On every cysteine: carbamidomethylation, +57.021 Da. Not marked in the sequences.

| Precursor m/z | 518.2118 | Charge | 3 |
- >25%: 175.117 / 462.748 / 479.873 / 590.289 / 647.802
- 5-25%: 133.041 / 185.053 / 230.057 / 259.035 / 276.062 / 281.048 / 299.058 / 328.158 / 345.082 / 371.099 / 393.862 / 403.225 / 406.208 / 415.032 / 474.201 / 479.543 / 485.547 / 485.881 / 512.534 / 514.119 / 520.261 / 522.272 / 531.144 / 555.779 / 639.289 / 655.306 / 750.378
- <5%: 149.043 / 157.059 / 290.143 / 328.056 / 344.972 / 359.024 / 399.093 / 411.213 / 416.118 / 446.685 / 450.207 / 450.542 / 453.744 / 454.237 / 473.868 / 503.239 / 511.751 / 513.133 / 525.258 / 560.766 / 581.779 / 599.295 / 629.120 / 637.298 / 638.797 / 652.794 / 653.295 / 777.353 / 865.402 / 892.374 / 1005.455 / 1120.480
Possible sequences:
  CDS(ph)ADLRHDIDR [0.99]
Modified residues: phosphorylation on S3
Formula: C57H94N21O26PS
Source protein: Bcl-2-associated transcription factor 1 (BCLAF1, Q9NYF8)
Organism: Homo sapiens
Neutral mass: 1551.614 Da
Order taken from the database: C1-D2, H8-D9
Peak labels: [(175.117, "y1"), (290.143, "y2"), (403.225, "y3"), (655.306, "y5"), (328.158, "y5 2+"), (406.208, "y6 2+"), (462.748, "y7 2+"), (520.261, "y8 2+"), (555.779, "y9 2+"), (276.062, "b2"), (629.120, "b5"), (637.298, "y5-H2O"), (453.744, "y7-H2O 2+"), (454.237, "y7-NH3 2+"), (511.751, "y8-NH3 2+"), (590.289, "y10-H3PO4 2+"), (647.802, "y11-H3PO4 2+"), (345.082, "b3-H3PO4"), (416.118, "b4-H3PO4"), (531.144, "b5-H3PO4"), (133.041, "a1"), (485.547, "prec-H3PO4 3+"), (512.534, "prec-NH3 3+"), (522.272, "internal DLRH"), (485.881, "prec-H3PO4 3+ isotope")]

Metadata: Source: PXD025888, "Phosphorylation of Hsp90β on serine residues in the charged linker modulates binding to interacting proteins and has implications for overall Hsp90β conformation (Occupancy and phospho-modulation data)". Source species: Homo sapiens. Spectra were acquired on Orbitrap Fusion.